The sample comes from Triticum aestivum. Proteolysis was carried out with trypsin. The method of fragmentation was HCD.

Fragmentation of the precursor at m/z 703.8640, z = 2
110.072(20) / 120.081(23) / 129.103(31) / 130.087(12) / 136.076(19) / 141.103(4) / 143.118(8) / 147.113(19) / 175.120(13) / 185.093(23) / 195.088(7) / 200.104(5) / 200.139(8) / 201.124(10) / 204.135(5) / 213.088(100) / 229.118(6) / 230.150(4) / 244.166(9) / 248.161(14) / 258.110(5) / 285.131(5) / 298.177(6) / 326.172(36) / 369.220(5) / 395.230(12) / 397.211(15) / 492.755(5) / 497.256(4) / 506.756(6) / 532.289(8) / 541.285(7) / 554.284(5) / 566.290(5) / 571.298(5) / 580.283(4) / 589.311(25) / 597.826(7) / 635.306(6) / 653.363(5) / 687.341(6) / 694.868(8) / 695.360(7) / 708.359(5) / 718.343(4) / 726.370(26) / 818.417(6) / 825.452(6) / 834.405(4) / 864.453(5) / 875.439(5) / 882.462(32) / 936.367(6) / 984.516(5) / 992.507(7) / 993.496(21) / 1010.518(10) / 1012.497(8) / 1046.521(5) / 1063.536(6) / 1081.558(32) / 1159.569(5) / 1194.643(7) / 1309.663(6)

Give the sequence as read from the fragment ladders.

Precursor: m/z 703.8640; charge: 2+; neutral mass: 1405.713 Da.

Reading from the C-terminal end, the y series starts at water plus a proton (19.018):
y1 147.113: +128.095 = K
y2 248.161: +101.048 = T
y3 395.230: +147.069 = F
y4 532.289: +137.059 = H
y5 589.311: +57.022 = G
y6 726.370: +137.059 = H
y 882.462: +156.092 = tentatively R, or G + V, order unknown
y 1010.518: +128.056 = Q
y 1081.558: +71.040 = A
y 1194.643: +113.085 = L/I
y 1309.663: +115.020 = D
Gap from the last y ion to MH+: 97.06 = P

The b series is read from the N-terminus and starts from a proton (1.007):
b2 213.088: +212.081 = tentatively D + P, order unknown
b3 326.172: +113.084 = L/I
b4 397.211: +71.039 = A
b 818.417: +421.206 = a gap of unknown composition
b 875.439: +57.022 = G
b 1012.497: +137.058 = H
b 1159.569: +147.072 = F
Subtract the last b ion from the whole peptide (MH+, less water): 229.14 = tentatively K + T, order unknown

These steps get as far as PDLAQ<gap 156.092>HGHFTK, leaving the gaps open. Read L as L or I.

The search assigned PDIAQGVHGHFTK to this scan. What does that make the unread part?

GV weighs 156.090, for the gap of 156.092.
The whole peptide comes to 1405.710 Da, against 1405.713 measured.

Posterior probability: 99%
What each peak is: 147.11 (y1+ +K), 248.16 (y2+ +T), 395.23 (y3+ +F), 532.29 (y4+ +H), 589.31 (y5+ +G), 726.37 (y6+ +H), 882.46 (y8+ +GV), 1010.52 (y9+ +Q), 1081.56 (y10+ +A), 541.29 (y10++), 1194.64 (y11+ +I), 597.83 (y11++), 1309.66 (y12+ +D), 213.09 (b2+ +PD), 326.17 (b3+ +I), 397.21 (b4+ +A), 818.42 (b8+), 875.44 (b9+ +G), 1012.50 (b10+ +H), 506.76 (b10++), 1159.57 (b11+ +F), 580.28 (b11++), 129.10 (y1-H2O+), 130.09 (y1-NH3+), 230.15 (y2-H2O+), 571.30 (y5-H2O+), 708.36 (y6-H2O+), 864.45 (y8-H2O+), 992.51 (y9-H2O+), 993.50 (y9-NH3+), 497.26 (y9-NH3++), 1063.54 (y10-H2O+), 185.09 (a2+), 298.18 (a3+), 195.09 (internal-HG), 200.10 (internal-AQ), 201.12 (internal-DI-CO), 229.12 (internal-DI), 110.07 (immonium H), 120.08 (immonium F)